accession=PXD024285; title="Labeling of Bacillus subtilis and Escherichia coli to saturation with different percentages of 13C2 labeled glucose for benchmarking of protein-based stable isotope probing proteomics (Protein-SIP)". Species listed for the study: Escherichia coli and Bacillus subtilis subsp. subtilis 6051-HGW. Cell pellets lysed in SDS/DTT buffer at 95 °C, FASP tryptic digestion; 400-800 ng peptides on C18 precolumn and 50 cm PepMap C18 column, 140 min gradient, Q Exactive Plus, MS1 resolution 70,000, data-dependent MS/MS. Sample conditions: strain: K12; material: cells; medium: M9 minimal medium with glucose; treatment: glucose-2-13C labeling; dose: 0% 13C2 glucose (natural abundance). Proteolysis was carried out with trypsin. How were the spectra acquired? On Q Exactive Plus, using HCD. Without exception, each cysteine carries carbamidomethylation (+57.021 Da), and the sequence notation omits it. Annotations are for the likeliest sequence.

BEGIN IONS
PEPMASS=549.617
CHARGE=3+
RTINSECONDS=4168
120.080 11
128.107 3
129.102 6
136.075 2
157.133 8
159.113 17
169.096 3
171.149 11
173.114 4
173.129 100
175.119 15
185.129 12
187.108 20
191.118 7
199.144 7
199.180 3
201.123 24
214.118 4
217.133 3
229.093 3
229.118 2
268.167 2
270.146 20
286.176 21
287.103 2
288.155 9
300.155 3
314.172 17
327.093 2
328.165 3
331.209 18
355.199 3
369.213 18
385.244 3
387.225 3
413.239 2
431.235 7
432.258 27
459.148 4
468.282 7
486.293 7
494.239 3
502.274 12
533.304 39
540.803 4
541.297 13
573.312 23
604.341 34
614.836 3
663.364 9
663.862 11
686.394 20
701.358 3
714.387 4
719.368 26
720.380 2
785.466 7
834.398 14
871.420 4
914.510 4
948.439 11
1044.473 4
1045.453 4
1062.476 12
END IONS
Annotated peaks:
int(SV-28) 159.113
int(SV-18) 169.096
int(VV-28) 171.149
a2 173.129
y1 175.119
int(SV) 187.108
int(VV) 199.144
b2 201.123
int(VN) 214.118
int(NN) 229.093
int(SVV-18) 268.167
b3-18 270.146
int(SVV) 286.176
b3 288.155
y3 331.209
b4-18 369.213
int(SVVV) 385.244
b4 387.225
y4 432.258
int(NNDD) 459.148
b5-18 468.282
b5 486.293
y5 533.304
y6 604.341
y7-18 701.358
y7 719.368
y8 834.398
y9 948.439
y10-18 1044.473
y10-17 1045.453
y10 1062.476
Best hit: SISVVVNNDDATTGVR
Chance of being right: 99%
Alternatives: none close
PTMs: none
Theoretical neutral mass: 1645.8271 Da
Matched intensity: 69%
Backbone bonds with an ion: 13 of 15
Protein: Bifunctional aspartokinase/homoserine dehydrogenase 1 (thrA, P00561)
Protein positions: 438-453
Order not shown by the fragments: S1-I2, G14-V15
Probably co-isolated: LAEVLAAANAR/2 at m/z 549.82, with b2 185.129, b3 314.172, b4 413.239, y4 431.235, y5 502.274, y6 573.312, y7 686.394, y8 785.466, y9 914.510